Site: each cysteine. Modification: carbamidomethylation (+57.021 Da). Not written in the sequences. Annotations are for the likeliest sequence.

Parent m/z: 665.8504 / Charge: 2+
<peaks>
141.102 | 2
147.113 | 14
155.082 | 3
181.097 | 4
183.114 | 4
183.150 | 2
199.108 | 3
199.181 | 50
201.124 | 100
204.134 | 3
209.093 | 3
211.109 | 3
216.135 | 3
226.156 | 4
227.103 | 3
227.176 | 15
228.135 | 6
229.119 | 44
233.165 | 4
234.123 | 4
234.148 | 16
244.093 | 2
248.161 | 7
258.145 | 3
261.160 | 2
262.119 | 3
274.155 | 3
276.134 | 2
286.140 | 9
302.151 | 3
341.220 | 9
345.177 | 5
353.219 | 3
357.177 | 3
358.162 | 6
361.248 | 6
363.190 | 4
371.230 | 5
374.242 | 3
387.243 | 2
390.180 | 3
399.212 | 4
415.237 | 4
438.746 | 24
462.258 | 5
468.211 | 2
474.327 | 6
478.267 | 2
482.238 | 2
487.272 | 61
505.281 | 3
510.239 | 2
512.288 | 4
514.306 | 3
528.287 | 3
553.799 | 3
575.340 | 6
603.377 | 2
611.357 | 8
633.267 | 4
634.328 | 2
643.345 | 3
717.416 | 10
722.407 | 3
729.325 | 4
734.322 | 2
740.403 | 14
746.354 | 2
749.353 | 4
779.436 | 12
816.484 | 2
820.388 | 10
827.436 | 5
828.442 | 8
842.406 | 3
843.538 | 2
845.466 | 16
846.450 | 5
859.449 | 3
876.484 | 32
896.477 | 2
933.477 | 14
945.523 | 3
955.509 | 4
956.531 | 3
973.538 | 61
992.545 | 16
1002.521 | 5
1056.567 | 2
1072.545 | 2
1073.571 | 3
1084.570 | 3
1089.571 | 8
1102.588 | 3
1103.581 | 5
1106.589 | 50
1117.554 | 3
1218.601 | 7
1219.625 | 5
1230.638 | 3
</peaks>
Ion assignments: 147.113 -> y1 | 234.148 -> y2 | 363.190 -> y3 | 462.258 -> y4 | 575.340 -> y5 | 722.407 -> y6 | 779.436 -> y7 | 876.484 -> y8 | 438.746 -> y8²⁺ | 973.538 -> y9 | 487.272 -> y9²⁺ | 1102.588 -> y10 | 229.119 -> b2 | 358.162 -> b3 | 216.135 -> y2-H2O | 345.177 -> y3-H2O | 859.449 -> y8-NH3 | 478.267 -> y9-H2O²⁺ | 1084.570 -> y10-H2O | 211.109 -> b2-H2O | 201.124 -> a2 | 155.082 -> int. PG | 199.108 -> int. EP-CO | 209.093 -> int. EP-H2O | 227.103 -> int. EP | 233.165 -> int. FL-CO | 261.160 -> int. FL | 302.151 -> int. PGF | 415.237 -> int. PGFL | 512.288 -> int. PPGFL | 514.306 -> int. PGFLV | 611.357 -> int. PPGFLV | 643.345 -> int. PGFLVE
Possible identities:
* DLEPPGFLVESK - 99%
Modifications: none
Precursor mass error: +3.5 ppm
Explained intensity: 52%
Backbone bonds with an ion: 10 of 11
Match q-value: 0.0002

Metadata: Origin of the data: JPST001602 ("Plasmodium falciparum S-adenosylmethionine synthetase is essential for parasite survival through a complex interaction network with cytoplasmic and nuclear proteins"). Recorded for this sample: organism: Plasmodium falciparum; strain: NF54; extract: streptavidin pull-down of biotinylated proteins; method: nanoLC-MS/MS Orbitrap Exploris 480 DDA positive mode. The proteins underwent trypsin digestion. Fragmentation by HCD.